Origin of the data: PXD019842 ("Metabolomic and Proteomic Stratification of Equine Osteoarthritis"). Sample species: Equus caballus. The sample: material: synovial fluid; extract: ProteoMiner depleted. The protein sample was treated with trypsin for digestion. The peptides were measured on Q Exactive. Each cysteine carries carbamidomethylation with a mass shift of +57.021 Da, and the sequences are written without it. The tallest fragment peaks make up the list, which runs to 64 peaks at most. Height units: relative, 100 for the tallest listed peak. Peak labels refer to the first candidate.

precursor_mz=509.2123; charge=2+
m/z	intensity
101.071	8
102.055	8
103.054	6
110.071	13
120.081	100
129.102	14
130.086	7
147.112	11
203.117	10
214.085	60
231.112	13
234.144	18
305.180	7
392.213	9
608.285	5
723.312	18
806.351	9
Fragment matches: y1 (147.112) | y2 (234.144) | y3 (305.180) | y4 (392.213) | y6 (608.285) | y7 (723.312) | y1-H2O (129.102) | y1-NH3 (130.086) | y8-CH4SO (806.351) | b2-CH4SO (231.112) | immonium E (102.055) | immonium F (120.081)
What it could be: {"FM(+15.99)DSESASK": "99%"}
Modifications: oxidation on M2
Formula: C41H64N10O18S
Bonds covered: 6 of 8
Protein's organism: Equus caballus
Neutral mass: 1016.410 Da